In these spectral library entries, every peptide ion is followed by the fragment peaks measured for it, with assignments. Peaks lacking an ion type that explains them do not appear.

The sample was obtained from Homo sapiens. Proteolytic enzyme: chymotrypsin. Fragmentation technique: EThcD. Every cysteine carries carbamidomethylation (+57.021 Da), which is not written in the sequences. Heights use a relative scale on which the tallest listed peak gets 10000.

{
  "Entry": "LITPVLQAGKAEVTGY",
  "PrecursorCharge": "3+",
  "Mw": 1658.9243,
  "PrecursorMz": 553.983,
  "mz": [748.447, 654.456, 1007.493, 1120.577, 910.573, 751.376, 541.372, 1109.704, 1038.668, 669.411, 782.514, 1238.747, 719.936, 879.433, 1418.750, 1337.816, 853.551, 1417.744, 623.281, 552.244, 244.202, 619.878, 1439.867, 711.422, 239.103, 717.386, 1438.863, 660.899, 340.151, 182.081, 739.934, 767.395, 548.314, 423.201, 568.262, 895.453, 1495.883, 215.139, 547.979, 1531.832, 1219.643, 439.220, 766.421, 611.363, 227.176, 765.916, 1023.513, 199.181],
  "intensity": [10000, 8072, 7146, 7128, 6887, 6711, 6515, 6475, 6370, 6234, 5889, 5699, 5309, 5263, 4669, 4492, 4358, 3317, 3221, 2634, 2371, 2265, 2103, 2075, 2000, 1808, 1764, 1757, 1696, 1683, 1519, 1390, 1380, 1207, 1159, 1143, 1050, 915, 896, 860, 787, 710, 638, 615, 614, 611, 580, 579],
  "annotation": ["c15^2+", "c6", "z10", "z11", "c9", "z7", "c5", "c11", "c10", "c13^2+", "c7", "c12", "c14^2+", "z9", "z14+H", "c13", "c8", "z14", "z6", "z5", "c2", "c12^2+", "c14 isotope", "b14^2+", "y2", "y14^2+", "c14", "b13^2+", "y3", "y1", "b15^2+", "y7", "parent-H2O^3+ isotope", "z4", "y5", "y9", "c15", "int. IT", "parent-H2O^3+", "z15+H", "z12", "y4", "z15^2+ isotope", "b12^2+", "b2", "z15^2+", "y10", "a2"]
}
Probability correct: 99%

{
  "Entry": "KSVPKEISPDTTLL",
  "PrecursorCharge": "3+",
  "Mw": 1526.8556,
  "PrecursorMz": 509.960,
  "mz": [698.889, 707.402, 650.860, 1098.617, 600.335, 1296.720, 132.102, 429.283, 1199.665, 1100.602, 233.161, 642.347, 557.378, 549.811, 1383.753, 503.957, 1097.610, 1300.714, 799.504, 1413.796, 983.588, 973.508, 972.503, 859.478, 686.419, 689.882, 146.129, 1213.670, 432.272, 1312.735, 245.187, 1198.658, 659.362, 982.583, 216.134, 988.525, 447.282, 843.460, 1182.643],
  "intensity": [10000, 9782, 5954, 5337, 3933, 3905, 3340, 2953, 2777, 2711, 2407, 1956, 1658, 1489, 1461, 1325, 1149, 1137, 943, 873, 802, 750, 678, 664, 661, 633, 629, 555, 526, 499, 485, 482, 437, 416, 416, 343, 332, 309, 295],
  "annotation": ["b13^2+", "c13^2+", "c12^2+", "c10", "c11^2+", "z12", "y1", "c4", "c11", "z10", "c2", "b12^2+", "c5", "c10^2+", "z13", "parent-H2O^3+", "c10-H", "c12", "c7", "c13", "c9", "z9+H", "z9", "y8", "c6", "b13-H2O^2+", "c1", "y11", "z4+H", "y12", "y2", "z11+H", "y6", "c9-H", "b2", "y9", "y4", "z8", "b11"]
}
Probability correct: 99%